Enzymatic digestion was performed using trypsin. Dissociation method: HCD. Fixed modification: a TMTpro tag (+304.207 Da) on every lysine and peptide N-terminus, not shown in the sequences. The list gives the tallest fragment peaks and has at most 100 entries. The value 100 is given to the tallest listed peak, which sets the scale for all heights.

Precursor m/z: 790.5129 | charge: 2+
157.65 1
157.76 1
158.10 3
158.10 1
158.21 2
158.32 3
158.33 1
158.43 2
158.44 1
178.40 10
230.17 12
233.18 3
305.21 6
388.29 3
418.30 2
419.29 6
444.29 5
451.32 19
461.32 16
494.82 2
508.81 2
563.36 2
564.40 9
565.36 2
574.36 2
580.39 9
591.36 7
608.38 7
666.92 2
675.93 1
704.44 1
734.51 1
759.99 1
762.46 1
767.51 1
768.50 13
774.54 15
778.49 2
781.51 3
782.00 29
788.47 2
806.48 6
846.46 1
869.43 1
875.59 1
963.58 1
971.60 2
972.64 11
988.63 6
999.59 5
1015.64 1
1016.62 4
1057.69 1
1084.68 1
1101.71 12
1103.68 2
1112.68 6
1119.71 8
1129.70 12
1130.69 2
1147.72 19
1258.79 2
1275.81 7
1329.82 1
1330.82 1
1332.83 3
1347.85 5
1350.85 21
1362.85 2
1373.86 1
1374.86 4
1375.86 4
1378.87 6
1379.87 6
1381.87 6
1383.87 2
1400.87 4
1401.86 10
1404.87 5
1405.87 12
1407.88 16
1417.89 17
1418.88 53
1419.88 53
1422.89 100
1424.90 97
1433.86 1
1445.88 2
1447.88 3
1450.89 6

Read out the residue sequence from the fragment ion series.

The precursor sits at m/z 790.5129 with charge 2+, so the neutral mass is 1579.011 Da.

y series, C-terminal end first, starting from the mass of water plus a proton (19.018):
y1 451.32: +432.30 = K(+304.21)
y2 564.40: +113.08 = L/I
y4 774.54: +210.14 = a mass that would fit L/I + P
y5 875.59: +101.05 = T
y6 972.64: +97.05 = P
y7 1119.71: +147.07 = F
Between the last y ion and the whole peptide (MH+): 460.31 = R with the terminal +304.21

b series read N-terminus first; origin at a proton (1.007):
b1 461.32: +460.31 = R with the terminal +304.21
b2 608.38: +147.06 = F
b4 806.48: +198.10 = a mass that would fit P + T
b6 1016.62: +210.14 = a mass that would fit L/I + P
b7 1129.70: +113.08 = L/I
Interval from the last b ion to the full peptide (MH+ less H2O): 432.31 = K(+304.21)

Together the steps give RFPT{210.14}LK, with each open stretch written as its mass. Any L could be I.

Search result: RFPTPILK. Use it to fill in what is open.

210.14 Da is PI, whose residues add up to 210.137.
Whole peptide: calculated 1579.011 Da, measured 1579.011.

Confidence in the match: secure
Assigned peaks:
| m/z | ion |
|---|---|
| 782.00 | precursor-NH3++ |
| 451.32 | y(1) |
| 461.32 | b(1) |
| 774.54 | y(4) |
| 1101.71 | a(7) |
| 1129.70 | b(7) |
| 972.64 | y(6) |
| 564.40 | y(2) |
| 580.39 | a(2) |
| 1119.71 | y(7) |
| 608.38 | b(2) |
| 591.36 | b(2)-NH3 |
| 305.21 | whole tag |
| 988.63 | a(6) |
| 806.48 | b(4) |
| 1112.68 | b(7)-NH3 |
| 999.59 | b(6)-NH3 |
| 1016.62 | b(6) |
| 781.51 | precursor-H2O++ |
| 778.49 | a(4) |
| 788.47 | b(4)-H2O |
| 508.81 | b(6)++ |
| 565.36 | b(7)++ |
| 875.59 | y(5) |